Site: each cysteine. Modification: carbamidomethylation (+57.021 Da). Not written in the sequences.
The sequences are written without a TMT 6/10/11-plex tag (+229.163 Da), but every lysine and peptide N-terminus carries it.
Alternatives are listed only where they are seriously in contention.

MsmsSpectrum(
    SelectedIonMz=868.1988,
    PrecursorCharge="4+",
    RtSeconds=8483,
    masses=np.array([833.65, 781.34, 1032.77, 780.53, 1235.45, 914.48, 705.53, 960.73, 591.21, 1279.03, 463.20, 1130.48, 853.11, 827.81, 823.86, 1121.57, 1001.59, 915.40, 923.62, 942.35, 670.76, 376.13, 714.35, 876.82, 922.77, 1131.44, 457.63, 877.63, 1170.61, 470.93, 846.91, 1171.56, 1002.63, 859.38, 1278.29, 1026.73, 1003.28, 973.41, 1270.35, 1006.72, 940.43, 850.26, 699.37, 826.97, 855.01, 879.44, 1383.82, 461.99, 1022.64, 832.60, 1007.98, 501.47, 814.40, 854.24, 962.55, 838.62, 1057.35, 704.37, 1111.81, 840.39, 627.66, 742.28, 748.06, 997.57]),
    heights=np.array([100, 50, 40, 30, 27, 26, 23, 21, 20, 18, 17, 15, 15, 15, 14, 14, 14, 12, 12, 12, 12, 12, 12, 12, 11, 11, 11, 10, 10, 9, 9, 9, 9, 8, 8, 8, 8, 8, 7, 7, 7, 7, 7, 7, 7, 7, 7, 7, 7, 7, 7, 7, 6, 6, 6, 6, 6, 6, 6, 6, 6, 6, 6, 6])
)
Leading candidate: GHTQTWPDTSSPEVMQTQVESPLLQSK (99%)
Chemical formula: C145[13C]8H243N37[15N]2O50S | Share of listed intensity explained: 37% | Cleavages seen: 14 of 26 | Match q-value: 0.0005 | Protein match: Serine/arginine repetitive matrix protein 2 (Srrm2, Q8BTI8) | Organism: Mus musculus | Neutral mass: 3468.766 Da | Order not fixed by the main ion series: G1-W6, P7-S10, Q16-V19, P22-L23
Fragment annotation:
m/z 376.13: y1
m/z 457.63: y6++
m/z 463.20: y2
m/z 470.93: b6++
m/z 591.21: y3
m/z 670.76: b10++
m/z 704.37: y4
m/z 714.35: b11++
m/z 827.81: b13++
m/z 859.38: y13++
m/z 876.82: b14++
m/z 914.48: y6
m/z 915.40: y6 M+1
m/z 940.43: b6
m/z 942.35: b15++
m/z 973.41: y15++
m/z 1001.59: y7
m/z 1002.63: y7 M+1
m/z 1130.48: y8
m/z 1131.44: y8 M+1
m/z 1170.61: b19++
m/z 1235.45: b9-H2O or b20++
m/z 1279.03: b21++
m/z 1383.82: b23++

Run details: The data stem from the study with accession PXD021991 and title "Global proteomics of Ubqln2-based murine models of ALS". The study covers Homo sapiens and Mus musculus. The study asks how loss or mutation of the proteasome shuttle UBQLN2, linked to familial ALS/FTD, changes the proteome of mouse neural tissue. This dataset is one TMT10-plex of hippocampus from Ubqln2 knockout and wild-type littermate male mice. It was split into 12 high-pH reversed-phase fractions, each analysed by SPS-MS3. Experimental condition: material: hippocampus; tmt channels: Ubqln2 knockout and wild type littermates mixed; method: TMT10-plex SPS-MS3, Orbitrap Fusion; fraction: 4. Cleavage enzyme: trypsin. MS/MS fragmentation: CID. Fragments were measured at unit resolution, so match them within 0.5 m/z.